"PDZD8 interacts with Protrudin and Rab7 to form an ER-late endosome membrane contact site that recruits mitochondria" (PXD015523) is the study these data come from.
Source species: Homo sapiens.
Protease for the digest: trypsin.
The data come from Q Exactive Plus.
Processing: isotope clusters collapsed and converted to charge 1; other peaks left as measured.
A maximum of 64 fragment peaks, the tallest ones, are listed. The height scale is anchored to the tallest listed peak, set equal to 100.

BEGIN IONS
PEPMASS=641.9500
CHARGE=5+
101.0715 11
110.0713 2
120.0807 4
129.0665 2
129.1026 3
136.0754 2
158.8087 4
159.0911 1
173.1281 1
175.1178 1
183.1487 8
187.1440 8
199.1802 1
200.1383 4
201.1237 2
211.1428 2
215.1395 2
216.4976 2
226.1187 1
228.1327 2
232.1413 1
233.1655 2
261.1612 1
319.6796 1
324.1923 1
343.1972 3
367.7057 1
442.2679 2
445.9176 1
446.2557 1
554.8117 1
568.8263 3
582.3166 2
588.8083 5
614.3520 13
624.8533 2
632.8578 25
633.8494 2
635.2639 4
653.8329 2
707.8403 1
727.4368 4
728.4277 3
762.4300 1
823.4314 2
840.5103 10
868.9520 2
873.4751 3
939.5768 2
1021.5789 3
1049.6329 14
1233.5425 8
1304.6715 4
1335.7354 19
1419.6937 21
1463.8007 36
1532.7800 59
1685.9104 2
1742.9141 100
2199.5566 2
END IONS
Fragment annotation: 175.1178 y1 +R, 367.7057 y6++, 588.8083 y10++, 1304.6715 y11 +Q, 1419.6937 y12 +D, 1532.7800 y13 +I, 823.4314 y14++ +I, 1742.9141 y15 +P, 228.1327 b2 +NI, 568.8263 b11++, 632.8578 b12++ +Q, 1335.7354 b13 +A, 445.9176 b13+++, 1463.8007 b14 +Q, 200.1383 a2, 183.1487 internal PI-CO, 211.1428 internal PI, 226.1187 internal QP, 101.0715 Q immonium, 120.0807 F immonium, 446.2557 b13+++ isotope
Match: NIKVGRPSNIGQAQPIIDQLAEEARAFNR, 0.90
Modified residues: none | Elemental formula: C138H229N45O43 | Monoisotopic mass: 3204.7116 Da | Share of listed intensity explained: 71% | Bond coverage: 12 of 28 | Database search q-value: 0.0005 | Protein match: Poly(U)-binding-splicing factor PUF60 (PUF60, Q9UHX1) | Protein positions: 199-227 | Measured neutral mass: 3204.714 Da